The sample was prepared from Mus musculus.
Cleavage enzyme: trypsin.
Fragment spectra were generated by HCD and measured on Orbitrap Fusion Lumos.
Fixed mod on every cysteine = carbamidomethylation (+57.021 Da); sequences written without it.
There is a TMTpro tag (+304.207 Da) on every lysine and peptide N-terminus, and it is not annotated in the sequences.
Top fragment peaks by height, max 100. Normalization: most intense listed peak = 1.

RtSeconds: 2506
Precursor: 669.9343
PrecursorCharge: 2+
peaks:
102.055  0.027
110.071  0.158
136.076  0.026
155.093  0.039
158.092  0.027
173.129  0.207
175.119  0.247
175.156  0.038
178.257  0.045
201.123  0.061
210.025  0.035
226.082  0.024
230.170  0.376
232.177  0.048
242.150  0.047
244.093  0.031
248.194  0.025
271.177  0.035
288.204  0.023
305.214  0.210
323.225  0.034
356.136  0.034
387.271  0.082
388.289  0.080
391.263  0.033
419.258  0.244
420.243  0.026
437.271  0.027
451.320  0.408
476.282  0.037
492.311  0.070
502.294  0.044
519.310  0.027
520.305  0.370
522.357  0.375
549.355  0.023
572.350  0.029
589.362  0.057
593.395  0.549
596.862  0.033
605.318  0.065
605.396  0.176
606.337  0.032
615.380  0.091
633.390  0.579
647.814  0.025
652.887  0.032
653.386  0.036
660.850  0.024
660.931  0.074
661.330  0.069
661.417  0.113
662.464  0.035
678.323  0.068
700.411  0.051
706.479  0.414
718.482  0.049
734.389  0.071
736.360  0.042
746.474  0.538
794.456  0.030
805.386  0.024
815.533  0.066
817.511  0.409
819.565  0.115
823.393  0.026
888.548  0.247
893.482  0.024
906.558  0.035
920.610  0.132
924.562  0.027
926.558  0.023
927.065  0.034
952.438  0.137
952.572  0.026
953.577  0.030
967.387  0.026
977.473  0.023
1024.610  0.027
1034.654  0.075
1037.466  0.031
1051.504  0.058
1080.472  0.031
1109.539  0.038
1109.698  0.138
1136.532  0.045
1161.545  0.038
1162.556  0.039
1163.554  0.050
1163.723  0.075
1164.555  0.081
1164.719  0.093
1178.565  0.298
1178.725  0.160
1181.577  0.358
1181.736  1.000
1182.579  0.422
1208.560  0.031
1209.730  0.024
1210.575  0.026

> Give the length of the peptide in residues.
Its length is 7 residues.

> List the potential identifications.
NTIIAAK
Match probability: 95%
Alternative assignments: NTLLAAK - 5%
Mass alone cannot separate the I and L versions.

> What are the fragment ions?
633.390	b3+
593.395	y3+
746.474	b4+
706.479	y4+
817.511	b5+
451.320	y1+
522.357	y2+
520.305	b2+
888.548	b6+
419.258	b1+
305.214	tag ion
605.396	a3+
920.610	y6+
819.565	y5+
661.417	prec-NH3++
615.380	b3-H2O+
660.931	prec-H2O++
492.311	a2+
718.482	a4+
502.294	b2-H2O+
391.263	a1+

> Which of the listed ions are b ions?
b1, b2, b3, b4, b5 and b6.